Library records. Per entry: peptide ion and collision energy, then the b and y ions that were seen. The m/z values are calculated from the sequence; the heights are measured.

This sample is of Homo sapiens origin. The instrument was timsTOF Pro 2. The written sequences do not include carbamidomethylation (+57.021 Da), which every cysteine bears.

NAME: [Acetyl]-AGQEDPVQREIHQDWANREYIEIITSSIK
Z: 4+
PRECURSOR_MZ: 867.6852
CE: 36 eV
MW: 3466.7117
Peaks
428.178 | 66.7 = b4; 535.309 | 51.1 = y5; 543.205 | 56.3 = b5; 576.768 | 98.5 = b10++; 701.839 | 88.9 = b12++; 761.477 | 37.8 = y7; 765.868 | 28.1 = b13++; 867.384 | 30.4 = b8; 911.989 | 100.0 = y15++; 969.502 | 41.5 = y16++
1008.962 | 57.8 = b17++; 1023.485 | 38.5 = b9; 1033.531 | 43.0 = y17++; 1152.528 | 37.8 = b10; 1265.612 | 62.9 = b11; 1354.128 | 60.0 = b22++

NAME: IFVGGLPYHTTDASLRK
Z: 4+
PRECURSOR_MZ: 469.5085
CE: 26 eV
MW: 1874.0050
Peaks
416.298 | 37.4 = y3; 417.250 | 58.3 = b4; 503.330 | 46.0 = y4; 514.778 | 100.0 = y9++; 574.367 | 77.7 = y5; 587.355 | 51.8 = b6; 644.836 | 90.6 = y11++; 689.394 | 88.5 = y6; 701.378 | 28.8 = y12++; 729.889 | 73.4 = y13++
758.399 | 74.1 = y14++; 790.442 | 48.9 = y7; 891.489 | 30.9 = y8

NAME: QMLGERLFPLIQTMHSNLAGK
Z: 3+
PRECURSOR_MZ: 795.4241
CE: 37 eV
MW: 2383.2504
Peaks
275.171 | 38.3 = y3; 363.698 | 55.2 = y7++; 388.255 | 44.8 = y4; 429.219 | 34.3 = y8++; 479.742 | 61.2 = y9++; 488.258 | 47.3 = b8++; 502.298 | 13.4 = y5; 543.772 | 64.7 = y10++; 589.330 | 41.8 = y6; 593.326 | 63.2 = b10++
600.314 | 53.2 = y11++; 649.868 | 48.3 = b11++; 705.382 | 65.2 = y13++; 713.897 | 51.8 = b12++; 726.389 | 36.8 = y7; 764.421 | 57.2 = b13++; 828.440 | 40.3 = b7; 857.430 | 29.9 = y8; 898.471 | 33.3 = b15++; 913.509 | 43.3 = y16++
958.477 | 100.0 = y9; 975.508 | 24.9 = b8; 978.030 | 11.4 = y17++; 999.008 | 31.8 = b17++; 1006.541 | 28.4 = y18++; 1055.550 | 48.8 = b18++; 1063.083 | 60.2 = y19++; 1086.536 | 18.4 = y10; 1091.069 | 35.8 = b19++; 1119.580 | 10.4 = b20++
1128.603 | 17.9 = y20++; 1185.645 | 56.7 = b10; 1298.729 | 5.5 = b11; 1426.787 | 31.8 = b12

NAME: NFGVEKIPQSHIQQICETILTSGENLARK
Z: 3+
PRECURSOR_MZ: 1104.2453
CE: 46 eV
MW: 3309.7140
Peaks
418.208 | 52.8 = b4; 739.891 | 85.4 = b13++; 788.430 | 36.6 = b7; 874.474 | 47.1 = y8; 940.478 | 47.1 = b16++; 975.522 | 35.0 = y9; 1088.606 | 24.4 = y10; 1100.573 | 100.0 = b10; 1106.081 | 93.5 = y19++; 1262.153 | 93.5 = y22++
1582.812 | 76.4 = b28++

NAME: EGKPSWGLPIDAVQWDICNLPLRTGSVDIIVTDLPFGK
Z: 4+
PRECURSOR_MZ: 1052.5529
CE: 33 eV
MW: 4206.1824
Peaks
204.134 | 14.7 = y2; 448.255 | 53.7 = y4; 551.829 | 72.6 = y10++; 561.340 | 68.4 = y5; 676.366 | 16.8 = y6; 685.330 | 43.7 = b6; 739.886 | 36.3 = b14++; 777.414 | 62.1 = y7; 855.436 | 67.4 = b8; 876.483 | 100.0 = y8
952.489 | 10.5 = b9; 964.546 | 47.9 = y18++; 989.567 | 24.2 = y9; 1102.651 | 45.8 = y10; 1140.560 | 32.6 = b20++; 1158.125 | 51.1 = y21++; 1214.667 | 53.2 = y22++; 1217.678 | 13.2 = y11; 1251.637 | 18.4 = b12; 1272.181 | 40.5 = y23++
1350.705 | 27.4 = b13; 1553.277 | 35.8 = b28++

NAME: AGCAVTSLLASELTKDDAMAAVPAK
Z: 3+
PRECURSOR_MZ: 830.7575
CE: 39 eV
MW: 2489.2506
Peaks
289.096 | 17.9 = b3; 315.203 | 48.0 = y3; 360.134 | 34.9 = b4; 414.271 | 16.8 = y4; 459.202 | 31.0 = b5; 485.308 | 18.8 = y5; 556.345 | 17.3 = y6; 558.790 | 48.3 = y11++; 560.250 | 48.3 = b6; 647.282 | 26.4 = b7
687.386 | 20.7 = y7; 730.377 | 26.4 = y14++; 760.366 | 21.9 = b8; 773.893 | 16.5 = y15++; 809.411 | 58.3 = y16++; 865.953 | 35.5 = y17++; 866.925 | 26.1 = b17++; 873.450 | 41.2 = y9; 902.443 | 5.7 = b18++; 922.495 | 23.0 = y18++
966.011 | 31.2 = y19++; 988.477 | 18.5 = y10; 1003.482 | 13.9 = b20++; 1016.535 | 100.0 = y20++; 1066.069 | 31.5 = y21++; 1101.588 | 61.1 = y22++; 1116.572 | 19.3 = y11; 1181.603 | 27.6 = y23++; 1217.620 | 27.0 = y12; 1459.746 | 18.2 = y14

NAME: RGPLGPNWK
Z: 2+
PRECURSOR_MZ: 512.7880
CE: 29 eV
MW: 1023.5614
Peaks
311.183 | 33.6 = b3; 333.192 | 44.5 = y2; 424.267 | 20.3 = b4; 447.235 | 5.3 = y3; 481.288 | 48.4 = b5; 544.288 | 11.2 = y4; 578.341 | 41.6 = b6; 601.309 | 28.6 = y5; 692.384 | 100.0 = b7; 714.393 | 21.8 = y6
811.446 | 18.3 = y7; 868.468 | 23.6 = y8; 878.463 | 43.1 = b8

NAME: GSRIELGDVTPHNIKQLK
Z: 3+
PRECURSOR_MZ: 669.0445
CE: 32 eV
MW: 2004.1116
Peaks
260.197 | 100.0 = y2; 301.162 | 66.9 = b3; 514.772 | 99.2 = b10++; 589.356 | 43.3 = y10++; 629.434 | 78.8 = y5; 656.373 | 70.1 = b6; 745.392 | 90.5 = b14++; 828.421 | 48.0 = b8; 873.468 | 64.6 = b16++; 880.536 | 52.0 = y7
927.489 | 93.7 = b9; 930.010 | 76.4 = b17++; 977.589 | 63.0 = y8; 1028.537 | 95.3 = b10

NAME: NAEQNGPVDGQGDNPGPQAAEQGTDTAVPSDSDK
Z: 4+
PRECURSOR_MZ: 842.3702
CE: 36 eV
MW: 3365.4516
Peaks
315.130 | 92.0 = b3; 324.645 | 99.1 = y6++; 614.253 | 46.0 = b6; 648.284 | 77.9 = y6; 919.437 | 36.3 = y9; 982.422 | 100.0 = b10; 1034.464 | 31.9 = y10; 1042.972 | 57.5 = y21++

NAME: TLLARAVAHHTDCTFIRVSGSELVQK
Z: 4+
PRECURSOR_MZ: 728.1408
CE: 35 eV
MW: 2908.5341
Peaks
424.230 | 7.9 = y8++; 467.285 | 57.8 = b9++; 487.324 | 44.8 = y4; 535.815 | 100.0 = b10++; 586.338 | 53.6 = b11++; 608.356 | 36.0 = y11++; 643.852 | 50.2 = b12++; 681.891 | 38.5 = y12++; 723.867 | 91.2 = b13++; 725.467 | 75.3 = b7
732.414 | 5.4 = y13++; 760.420 | 33.9 = y7; 796.504 | 20.5 = b8; 812.430 | 39.3 = y14++; 847.452 | 52.3 = y8; 869.943 | 42.3 = y15++; 904.467 | 26.4 = b16++; 920.467 | 65.7 = y16++; 933.563 | 64.0 = b9; 982.518 | 27.2 = b17++
988.997 | 52.3 = y17++; 1147.595 | 37.6 = b21++; 1212.116 | 19.7 = b22++; 1268.658 | 10.9 = b23++; 1318.192 | 23.9 = b24++

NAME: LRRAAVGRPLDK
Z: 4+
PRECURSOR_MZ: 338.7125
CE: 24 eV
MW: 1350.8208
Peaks
213.650 | 89.3 = b3++; 262.140 | 52.1 = y2; 343.203 | 48.4 = y6++; 362.732 | 52.1 = b7++; 375.224 | 36.0 = y3; 472.277 | 44.1 = y4; 489.309 | 65.0 = b9++; 685.399 | 31.7 = y6; 724.458 | 100.0 = b7; 784.468 | 56.4 = y7

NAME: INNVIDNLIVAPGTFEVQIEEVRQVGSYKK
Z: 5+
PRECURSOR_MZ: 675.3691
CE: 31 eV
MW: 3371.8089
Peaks
441.246 | 59.2 = b4; 483.280 | 72.0 = y8++; 532.814 | 72.6 = y9++; 554.330 | 100.0 = b5; 582.325 | 36.3 = y5; 661.857 | 73.9 = y11++; 669.357 | 56.1 = b6; 681.393 | 38.8 = y6; 718.399 | 75.8 = y12++; 782.428 | 61.1 = y13++
783.400 | 93.7 = b7; 831.962 | 80.9 = y14++; 896.484 | 14.0 = b8; 1009.568 | 52.9 = b9; 1020.542 | 59.9 = y17++; 1097.579 | 49.7 = y19++; 1133.097 | 92.3 = y20++; 1179.673 | 52.9 = b11

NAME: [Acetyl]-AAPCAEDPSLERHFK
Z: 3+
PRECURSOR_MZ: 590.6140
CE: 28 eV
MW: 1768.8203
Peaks
507.280 | 45.4 = y8++; 587.341 | 9.5 = y4; 629.315 | 67.4 = y10++; 664.833 | 100.0 = y11++; 716.384 | 8.8 = y5; 744.849 | 31.1 = y12++; 757.282 | 19.8 = b7; 793.375 | 41.7 = y13++; 828.894 | 31.1 = y14++; 1013.553 | 8.1 = y8